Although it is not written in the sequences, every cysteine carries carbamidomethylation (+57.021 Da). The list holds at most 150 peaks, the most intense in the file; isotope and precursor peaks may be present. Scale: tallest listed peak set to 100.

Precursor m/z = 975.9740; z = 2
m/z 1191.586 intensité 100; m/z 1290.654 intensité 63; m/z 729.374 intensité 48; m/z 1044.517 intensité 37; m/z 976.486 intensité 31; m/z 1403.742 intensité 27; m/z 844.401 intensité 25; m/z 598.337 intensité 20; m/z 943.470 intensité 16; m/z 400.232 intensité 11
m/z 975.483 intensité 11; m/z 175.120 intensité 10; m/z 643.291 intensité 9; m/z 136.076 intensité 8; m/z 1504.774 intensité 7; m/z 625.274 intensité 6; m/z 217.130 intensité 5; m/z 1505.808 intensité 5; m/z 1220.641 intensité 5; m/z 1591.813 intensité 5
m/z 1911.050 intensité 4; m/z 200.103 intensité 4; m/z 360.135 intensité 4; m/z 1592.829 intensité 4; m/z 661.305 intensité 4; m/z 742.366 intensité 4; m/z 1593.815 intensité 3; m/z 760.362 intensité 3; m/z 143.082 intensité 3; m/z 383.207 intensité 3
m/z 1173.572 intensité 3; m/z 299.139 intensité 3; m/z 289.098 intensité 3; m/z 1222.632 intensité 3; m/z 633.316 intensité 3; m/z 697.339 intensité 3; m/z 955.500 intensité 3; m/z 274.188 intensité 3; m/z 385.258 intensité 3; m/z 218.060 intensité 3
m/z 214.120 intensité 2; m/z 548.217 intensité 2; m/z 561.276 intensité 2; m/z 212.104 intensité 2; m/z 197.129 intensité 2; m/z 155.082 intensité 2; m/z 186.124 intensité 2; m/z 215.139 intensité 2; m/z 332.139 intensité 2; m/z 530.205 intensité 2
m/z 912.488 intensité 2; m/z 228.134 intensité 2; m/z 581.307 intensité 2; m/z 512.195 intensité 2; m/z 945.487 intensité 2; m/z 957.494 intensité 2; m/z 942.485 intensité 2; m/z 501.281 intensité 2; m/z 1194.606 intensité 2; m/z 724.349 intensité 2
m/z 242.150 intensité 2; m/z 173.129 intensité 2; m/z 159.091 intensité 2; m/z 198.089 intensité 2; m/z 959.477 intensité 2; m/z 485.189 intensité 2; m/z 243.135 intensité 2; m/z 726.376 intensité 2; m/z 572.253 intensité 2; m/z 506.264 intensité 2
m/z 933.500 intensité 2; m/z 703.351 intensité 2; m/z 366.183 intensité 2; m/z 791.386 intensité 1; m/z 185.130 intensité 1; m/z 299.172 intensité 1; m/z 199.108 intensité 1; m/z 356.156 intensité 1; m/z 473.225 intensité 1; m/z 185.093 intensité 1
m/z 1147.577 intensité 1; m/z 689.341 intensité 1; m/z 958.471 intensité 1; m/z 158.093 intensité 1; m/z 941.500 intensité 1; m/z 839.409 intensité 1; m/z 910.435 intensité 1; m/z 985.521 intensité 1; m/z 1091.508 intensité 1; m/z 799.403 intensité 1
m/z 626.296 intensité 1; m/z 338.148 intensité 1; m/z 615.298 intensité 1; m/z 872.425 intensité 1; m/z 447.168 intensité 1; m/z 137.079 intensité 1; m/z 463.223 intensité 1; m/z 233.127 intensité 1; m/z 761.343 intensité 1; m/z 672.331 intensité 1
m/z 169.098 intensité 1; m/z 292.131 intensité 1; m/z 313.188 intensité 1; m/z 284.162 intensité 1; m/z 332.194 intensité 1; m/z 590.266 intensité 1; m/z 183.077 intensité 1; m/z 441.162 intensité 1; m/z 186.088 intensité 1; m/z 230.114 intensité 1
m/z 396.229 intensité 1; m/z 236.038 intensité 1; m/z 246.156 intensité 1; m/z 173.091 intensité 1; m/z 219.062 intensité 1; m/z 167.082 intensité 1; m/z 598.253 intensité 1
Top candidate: AAGCSTLVFTVDMPTPGAR (0.99)
Modifications: only the fixed ones; Bond coverage: 16 of 18; Protein's organism: Enterobacter cloacae; Observed mass: 1949.933 Da
Peaks accounted for:
* 143.082 = b2+
* 155.082 = internal-PG
* 158.093 = y1-NH3+
* 175.120 = y1+
* 197.129 = internal-TL-H2O
* 199.108 = internal-PT
* 200.103 = b3+
* 215.139 = internal-TL
* 218.060 = internal-GC
* 219.062 = internal-GC 13C
* 246.156 = y2+
* 289.098 = internal-AGC
* 332.139 = a4+
* 360.135 = b4+
* 383.207 = y4-NH3+
* 400.232 = y4+
* 447.168 = b5+
* 463.223 = internal-FTVD
* 501.281 = y5+
* 530.205 = b6-H2O+
* 548.217 = b6+
* 581.307 = y6-NH3+
* 598.337 = y6+
* 643.291 = b7-H2O+
* 661.305 = b7+
* 729.374 = y7+
* 760.362 = b8+
* 844.401 = y8+
* 943.470 = y9+
* 1044.517 = y10+
* 1173.572 = y11-H2O+
* 1191.586 = y11+
* 1290.654 = y12+
* 1403.742 = y13+
* 1591.813 = y15+
* 1592.829 = y15+ 13C

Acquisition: The sample was taken from Enterobacter cloacae. Recorded for this sample: strain: ATCC 23355; material: cell lysate; extract: streptavidin enrichment of click-labelled proteins. Protease for the digest: trypsin. Spectra were acquired on Q Exactive Plus. The peak lists were processed by MaxQuant, which moves fragments of known charge to their 1+ m/z.